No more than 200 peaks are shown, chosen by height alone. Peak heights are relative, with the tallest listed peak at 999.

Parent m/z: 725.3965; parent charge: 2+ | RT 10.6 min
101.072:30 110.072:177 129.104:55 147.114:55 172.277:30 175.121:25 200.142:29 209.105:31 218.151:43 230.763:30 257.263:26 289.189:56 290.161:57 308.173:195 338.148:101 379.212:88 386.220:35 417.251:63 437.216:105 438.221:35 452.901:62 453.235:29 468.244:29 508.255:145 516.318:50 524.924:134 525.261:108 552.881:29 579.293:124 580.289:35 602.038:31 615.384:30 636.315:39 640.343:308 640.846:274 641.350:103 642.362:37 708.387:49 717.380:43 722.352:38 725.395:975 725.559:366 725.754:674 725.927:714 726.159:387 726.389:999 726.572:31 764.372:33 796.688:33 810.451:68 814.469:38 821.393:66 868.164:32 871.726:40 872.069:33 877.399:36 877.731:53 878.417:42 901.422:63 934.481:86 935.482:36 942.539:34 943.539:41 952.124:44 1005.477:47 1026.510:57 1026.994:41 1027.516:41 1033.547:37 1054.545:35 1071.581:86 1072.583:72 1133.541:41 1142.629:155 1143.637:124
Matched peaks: 725.395 [precursor++]; 640.343 [y12++]; 640.846 [y12++ iso1]; 308.173 [b3]; 110.072 [immonium H]; 1142.629 [y11]; 508.255 [b5]; 1143.637 [y11 iso1]; 437.216 [internal VHAE]; 641.350 [y12++ iso2]; 338.148 [internal HAE]; 379.212 [b4]; 934.481 [b9]; 1071.581 [y10]; 1072.583 [y10 iso1]; 821.393 [b8]; 417.251 [y4]; 290.161 [b3-H2O]; 289.189 [y3]; 147.114 [y1]; 129.104 [y1-H2O]; 516.318 [y5]; 218.151 [y2]; 636.315 [b6]; 1033.547 [b10]; 935.482 [b9 iso1]; 1054.545 [y10-NH3]; 438.221 [internal VHAE iso1]; 942.539 [y9]; 209.105 [internal HA]; 101.072 [immonium Q]; 200.142 [y2-H2O]
Shortlist:
  AVHAEQNALVQAAK, probability 99%
Calculated mass: 1448.7736 Da; Matched intensity: 43%; Bonds covered: 11 of 13; Residues the ladder does not order: A1-V2, N7-A8

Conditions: The sample was sourced from Acididesulfobacillus acetoxydans. Enzymatic digestion was performed using trypsin. Mass spectrometer Orbitrap Exploris 480, fragmentation HCD.